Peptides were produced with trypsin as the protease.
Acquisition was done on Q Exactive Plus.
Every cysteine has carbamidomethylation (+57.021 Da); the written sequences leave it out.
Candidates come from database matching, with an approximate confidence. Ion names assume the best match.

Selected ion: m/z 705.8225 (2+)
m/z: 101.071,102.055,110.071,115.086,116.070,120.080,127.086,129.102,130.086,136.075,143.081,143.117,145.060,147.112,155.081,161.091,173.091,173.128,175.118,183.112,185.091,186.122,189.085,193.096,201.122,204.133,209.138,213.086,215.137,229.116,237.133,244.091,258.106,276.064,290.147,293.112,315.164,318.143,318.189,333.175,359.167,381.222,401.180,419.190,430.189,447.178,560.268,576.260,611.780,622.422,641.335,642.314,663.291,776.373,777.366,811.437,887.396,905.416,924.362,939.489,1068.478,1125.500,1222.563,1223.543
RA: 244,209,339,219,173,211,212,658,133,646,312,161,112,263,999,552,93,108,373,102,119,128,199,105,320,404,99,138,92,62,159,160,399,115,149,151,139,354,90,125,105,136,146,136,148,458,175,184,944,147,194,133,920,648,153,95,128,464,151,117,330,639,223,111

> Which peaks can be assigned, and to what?
y1 +K = 147.11 | y2 +G = 204.13 | y3 +E = 333.18 | y5 +EN = 576.26 | y6 +S = 663.29 | y7 +I = 776.37 | y8 +E = 905.42 | y9 +Y = 1068.48 | y10 +G = 1125.50 | y11++ +P = 611.78 | b2 +TS = 189.09 | y1-H2O = 129.10 | y1-NH3 = 130.09 | y2-H2O = 186.12 | y3-H2O = 315.16 | y4-NH3 = 430.19 | a2 = 161.09 | int. PG-CO = 127.09 | int. PG = 155.08 | int. IS-CO = 173.13 | int. IS-H2O = 183.11 | int. SP = 185.09 | int. IS = 201.12 | int. EN = 244.09 | int. YE = 293.11 | int. PGY = 318.14 | int. PGYEI = 560.27 | Imm-E = 102.06 | Imm-Y = 136.08

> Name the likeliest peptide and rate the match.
{"TSPGYEISENEGK": "99%"}

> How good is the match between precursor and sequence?
theoretical_mz=705.8228; error=-0.4 ppm.

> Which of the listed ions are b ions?
b2.